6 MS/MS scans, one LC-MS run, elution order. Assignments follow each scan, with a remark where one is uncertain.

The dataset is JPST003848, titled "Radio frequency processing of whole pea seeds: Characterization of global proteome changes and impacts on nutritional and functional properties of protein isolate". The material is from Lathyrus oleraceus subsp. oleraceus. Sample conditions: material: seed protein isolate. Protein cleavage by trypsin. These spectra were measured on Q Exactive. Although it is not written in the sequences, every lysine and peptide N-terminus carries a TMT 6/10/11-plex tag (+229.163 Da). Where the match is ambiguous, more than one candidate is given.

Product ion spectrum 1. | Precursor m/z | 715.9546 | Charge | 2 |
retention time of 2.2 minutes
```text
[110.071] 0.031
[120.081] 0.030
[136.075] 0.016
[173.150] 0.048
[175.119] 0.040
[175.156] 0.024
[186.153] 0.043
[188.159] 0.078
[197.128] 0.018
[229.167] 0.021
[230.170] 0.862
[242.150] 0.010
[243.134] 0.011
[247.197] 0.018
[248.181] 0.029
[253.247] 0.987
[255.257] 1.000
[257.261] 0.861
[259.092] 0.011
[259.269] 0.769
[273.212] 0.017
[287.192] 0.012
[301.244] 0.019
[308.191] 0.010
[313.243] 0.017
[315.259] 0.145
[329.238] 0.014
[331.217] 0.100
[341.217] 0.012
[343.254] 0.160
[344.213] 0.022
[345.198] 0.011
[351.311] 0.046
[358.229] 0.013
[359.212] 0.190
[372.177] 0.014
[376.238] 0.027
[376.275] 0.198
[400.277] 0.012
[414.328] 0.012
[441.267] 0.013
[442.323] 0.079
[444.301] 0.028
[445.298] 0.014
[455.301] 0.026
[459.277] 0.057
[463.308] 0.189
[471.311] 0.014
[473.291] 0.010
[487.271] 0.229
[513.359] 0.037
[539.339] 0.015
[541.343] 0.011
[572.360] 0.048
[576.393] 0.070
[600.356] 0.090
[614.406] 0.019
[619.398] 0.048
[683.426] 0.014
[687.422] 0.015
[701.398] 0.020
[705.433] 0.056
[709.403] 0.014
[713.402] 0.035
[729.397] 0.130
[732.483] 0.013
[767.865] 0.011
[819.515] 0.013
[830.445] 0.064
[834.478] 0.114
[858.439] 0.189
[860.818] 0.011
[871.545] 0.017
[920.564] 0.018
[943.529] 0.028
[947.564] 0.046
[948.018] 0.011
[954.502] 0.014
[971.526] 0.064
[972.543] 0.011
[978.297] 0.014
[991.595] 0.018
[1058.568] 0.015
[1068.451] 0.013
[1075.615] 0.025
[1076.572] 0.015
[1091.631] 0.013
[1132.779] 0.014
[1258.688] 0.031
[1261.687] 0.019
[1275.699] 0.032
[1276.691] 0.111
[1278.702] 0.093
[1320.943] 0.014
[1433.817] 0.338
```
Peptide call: not identified

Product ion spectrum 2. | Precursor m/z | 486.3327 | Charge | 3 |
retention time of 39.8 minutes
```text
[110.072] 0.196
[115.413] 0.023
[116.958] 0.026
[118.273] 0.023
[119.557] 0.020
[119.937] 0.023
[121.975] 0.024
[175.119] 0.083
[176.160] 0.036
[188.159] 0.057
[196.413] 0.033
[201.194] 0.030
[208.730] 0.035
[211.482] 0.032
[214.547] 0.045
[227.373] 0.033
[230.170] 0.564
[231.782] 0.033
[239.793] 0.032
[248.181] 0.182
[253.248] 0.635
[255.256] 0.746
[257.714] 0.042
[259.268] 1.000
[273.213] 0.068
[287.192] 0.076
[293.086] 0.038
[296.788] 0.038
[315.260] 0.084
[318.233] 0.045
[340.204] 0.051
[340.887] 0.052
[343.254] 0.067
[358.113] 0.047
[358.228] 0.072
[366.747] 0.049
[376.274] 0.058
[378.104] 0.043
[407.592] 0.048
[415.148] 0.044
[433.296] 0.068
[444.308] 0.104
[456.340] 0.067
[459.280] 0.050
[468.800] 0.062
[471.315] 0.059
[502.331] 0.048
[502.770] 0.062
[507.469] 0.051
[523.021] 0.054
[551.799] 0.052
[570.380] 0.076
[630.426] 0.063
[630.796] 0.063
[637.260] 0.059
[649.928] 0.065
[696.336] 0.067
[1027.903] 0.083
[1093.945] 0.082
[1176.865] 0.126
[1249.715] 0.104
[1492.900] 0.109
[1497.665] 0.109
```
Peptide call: IINPKGK
Estimated confidence: 0.55
Fragment ions: 230.170 cleaved tag, 315.260 a1+, 343.254 b1+, 376.274 y1+, 433.296 y2+, 444.308 y4++, 456.340 b2+, 570.380 b3+

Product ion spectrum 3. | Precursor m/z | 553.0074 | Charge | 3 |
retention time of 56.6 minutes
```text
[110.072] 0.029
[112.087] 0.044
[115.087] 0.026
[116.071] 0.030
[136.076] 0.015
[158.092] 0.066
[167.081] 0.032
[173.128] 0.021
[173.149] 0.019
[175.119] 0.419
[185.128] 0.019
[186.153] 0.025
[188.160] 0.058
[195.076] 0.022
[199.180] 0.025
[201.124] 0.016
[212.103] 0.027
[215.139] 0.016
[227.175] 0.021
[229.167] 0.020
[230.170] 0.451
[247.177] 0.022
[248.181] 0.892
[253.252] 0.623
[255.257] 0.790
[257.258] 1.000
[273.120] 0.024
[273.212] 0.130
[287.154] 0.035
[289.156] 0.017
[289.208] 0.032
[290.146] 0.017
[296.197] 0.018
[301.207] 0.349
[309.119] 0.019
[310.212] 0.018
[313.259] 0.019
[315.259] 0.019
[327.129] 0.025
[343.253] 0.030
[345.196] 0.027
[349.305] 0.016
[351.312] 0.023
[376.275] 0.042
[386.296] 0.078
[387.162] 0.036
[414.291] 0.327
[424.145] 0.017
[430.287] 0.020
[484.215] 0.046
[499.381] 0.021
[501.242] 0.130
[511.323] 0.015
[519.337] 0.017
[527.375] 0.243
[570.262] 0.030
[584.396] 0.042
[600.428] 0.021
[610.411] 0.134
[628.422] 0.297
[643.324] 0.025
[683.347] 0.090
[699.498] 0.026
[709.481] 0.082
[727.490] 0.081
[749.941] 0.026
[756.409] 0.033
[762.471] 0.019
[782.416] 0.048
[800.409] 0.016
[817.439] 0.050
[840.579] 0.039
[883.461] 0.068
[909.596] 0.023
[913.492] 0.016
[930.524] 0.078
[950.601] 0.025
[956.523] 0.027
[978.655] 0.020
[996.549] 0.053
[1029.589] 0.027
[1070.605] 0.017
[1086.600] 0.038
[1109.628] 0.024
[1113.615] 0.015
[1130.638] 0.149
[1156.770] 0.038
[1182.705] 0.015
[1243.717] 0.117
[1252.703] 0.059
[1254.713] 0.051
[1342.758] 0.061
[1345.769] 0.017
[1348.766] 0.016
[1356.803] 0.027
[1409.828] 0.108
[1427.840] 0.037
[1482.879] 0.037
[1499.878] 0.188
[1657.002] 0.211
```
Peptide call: LALTVLIGSAAVGSR
Estimated confidence: 0.55
Fragment ions: 112.087 immonium R-NH3, 158.092 y1-NH3+, 175.119 y1+, 230.170 cleaved tag, 315.259 a1+, 343.253 b1+, 386.296 a2+, 414.291 b2+, 499.381 a3+, 527.375 b3+, 600.428 a4+, 610.411 b4-H2O+, 628.422 b4+, 699.498 a5+, 709.481 b5-H2O+, 727.490 b5+, 817.439 y9+, 840.579 b6+, 913.492 y10-NH3+, 930.524 y10+, 1029.589 y11+, 1113.615 y12-NH3+, 1130.638 y12+, 1243.717 y13+

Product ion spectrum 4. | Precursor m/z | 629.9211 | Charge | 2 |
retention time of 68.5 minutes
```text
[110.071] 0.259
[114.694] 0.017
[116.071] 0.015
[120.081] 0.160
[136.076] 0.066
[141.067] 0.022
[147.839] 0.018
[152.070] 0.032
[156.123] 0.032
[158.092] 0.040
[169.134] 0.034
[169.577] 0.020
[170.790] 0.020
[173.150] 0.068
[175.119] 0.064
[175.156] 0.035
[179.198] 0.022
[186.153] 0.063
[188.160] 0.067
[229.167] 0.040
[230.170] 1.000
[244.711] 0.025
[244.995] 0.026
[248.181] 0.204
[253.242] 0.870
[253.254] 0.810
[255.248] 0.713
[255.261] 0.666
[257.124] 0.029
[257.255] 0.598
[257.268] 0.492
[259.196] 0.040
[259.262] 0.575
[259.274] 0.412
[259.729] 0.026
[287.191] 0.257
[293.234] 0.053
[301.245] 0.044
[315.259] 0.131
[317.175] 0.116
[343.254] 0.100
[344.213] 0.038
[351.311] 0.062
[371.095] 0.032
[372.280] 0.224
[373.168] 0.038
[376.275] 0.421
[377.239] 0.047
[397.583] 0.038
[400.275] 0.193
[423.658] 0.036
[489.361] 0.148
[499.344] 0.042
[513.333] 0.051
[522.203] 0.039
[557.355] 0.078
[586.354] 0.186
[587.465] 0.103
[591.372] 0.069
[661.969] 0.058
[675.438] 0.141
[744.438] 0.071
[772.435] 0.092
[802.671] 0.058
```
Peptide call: unidentified

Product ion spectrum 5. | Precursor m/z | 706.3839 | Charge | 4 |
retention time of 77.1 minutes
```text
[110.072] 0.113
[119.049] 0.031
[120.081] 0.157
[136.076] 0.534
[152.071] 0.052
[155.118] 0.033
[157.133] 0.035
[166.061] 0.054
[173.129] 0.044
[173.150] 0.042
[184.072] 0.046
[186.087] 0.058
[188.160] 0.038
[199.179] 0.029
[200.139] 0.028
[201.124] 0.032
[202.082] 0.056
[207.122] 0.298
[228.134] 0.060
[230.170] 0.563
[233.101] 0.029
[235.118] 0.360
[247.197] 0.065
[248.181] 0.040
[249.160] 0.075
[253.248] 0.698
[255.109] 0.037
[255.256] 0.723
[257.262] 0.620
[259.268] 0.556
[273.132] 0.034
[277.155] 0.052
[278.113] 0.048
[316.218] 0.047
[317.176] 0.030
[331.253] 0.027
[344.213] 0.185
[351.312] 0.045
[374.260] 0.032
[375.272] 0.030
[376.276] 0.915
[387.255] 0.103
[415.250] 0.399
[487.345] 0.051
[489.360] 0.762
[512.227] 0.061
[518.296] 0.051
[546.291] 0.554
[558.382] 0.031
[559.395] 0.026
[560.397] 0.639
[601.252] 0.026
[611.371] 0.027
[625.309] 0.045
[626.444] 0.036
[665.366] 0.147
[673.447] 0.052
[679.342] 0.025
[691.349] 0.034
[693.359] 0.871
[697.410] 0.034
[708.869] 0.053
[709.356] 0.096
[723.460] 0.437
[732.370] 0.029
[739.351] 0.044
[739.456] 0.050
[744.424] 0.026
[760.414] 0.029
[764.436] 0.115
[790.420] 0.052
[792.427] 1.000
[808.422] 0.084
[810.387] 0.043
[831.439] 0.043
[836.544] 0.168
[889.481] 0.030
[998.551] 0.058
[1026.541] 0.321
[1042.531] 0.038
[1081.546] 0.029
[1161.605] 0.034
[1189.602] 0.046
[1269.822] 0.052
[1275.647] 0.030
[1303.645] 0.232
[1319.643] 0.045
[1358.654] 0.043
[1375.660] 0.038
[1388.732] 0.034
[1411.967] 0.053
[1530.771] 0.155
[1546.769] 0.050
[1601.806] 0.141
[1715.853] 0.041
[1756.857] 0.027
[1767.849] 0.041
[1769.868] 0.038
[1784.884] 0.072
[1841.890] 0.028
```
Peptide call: unidentified

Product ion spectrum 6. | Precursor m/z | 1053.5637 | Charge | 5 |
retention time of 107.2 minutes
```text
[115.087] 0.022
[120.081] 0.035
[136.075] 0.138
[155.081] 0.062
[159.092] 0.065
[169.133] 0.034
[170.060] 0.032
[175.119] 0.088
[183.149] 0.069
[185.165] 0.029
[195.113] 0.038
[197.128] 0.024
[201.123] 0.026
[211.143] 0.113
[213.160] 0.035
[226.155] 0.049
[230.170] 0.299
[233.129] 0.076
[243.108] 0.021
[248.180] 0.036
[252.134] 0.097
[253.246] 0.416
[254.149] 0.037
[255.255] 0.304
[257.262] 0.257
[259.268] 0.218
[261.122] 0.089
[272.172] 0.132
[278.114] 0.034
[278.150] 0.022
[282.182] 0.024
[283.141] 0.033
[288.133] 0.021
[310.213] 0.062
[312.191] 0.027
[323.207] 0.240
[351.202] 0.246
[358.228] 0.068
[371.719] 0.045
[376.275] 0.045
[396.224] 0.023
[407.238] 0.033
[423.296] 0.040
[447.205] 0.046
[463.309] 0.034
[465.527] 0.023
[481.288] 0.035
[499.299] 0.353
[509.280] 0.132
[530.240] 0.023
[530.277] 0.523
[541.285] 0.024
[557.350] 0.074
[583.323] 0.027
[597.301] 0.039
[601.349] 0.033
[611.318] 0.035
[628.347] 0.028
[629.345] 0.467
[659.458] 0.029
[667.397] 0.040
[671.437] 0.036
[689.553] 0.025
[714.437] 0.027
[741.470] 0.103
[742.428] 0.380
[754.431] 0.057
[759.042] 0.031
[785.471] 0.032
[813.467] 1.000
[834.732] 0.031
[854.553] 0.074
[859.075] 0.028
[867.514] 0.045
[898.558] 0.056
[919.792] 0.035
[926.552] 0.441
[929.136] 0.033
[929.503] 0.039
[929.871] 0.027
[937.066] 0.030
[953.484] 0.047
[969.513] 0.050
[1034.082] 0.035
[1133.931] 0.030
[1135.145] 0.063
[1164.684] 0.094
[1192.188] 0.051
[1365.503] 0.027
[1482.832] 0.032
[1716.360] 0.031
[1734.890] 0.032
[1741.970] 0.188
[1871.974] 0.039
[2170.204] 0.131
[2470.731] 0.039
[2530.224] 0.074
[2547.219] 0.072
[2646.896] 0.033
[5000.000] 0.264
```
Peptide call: unassigned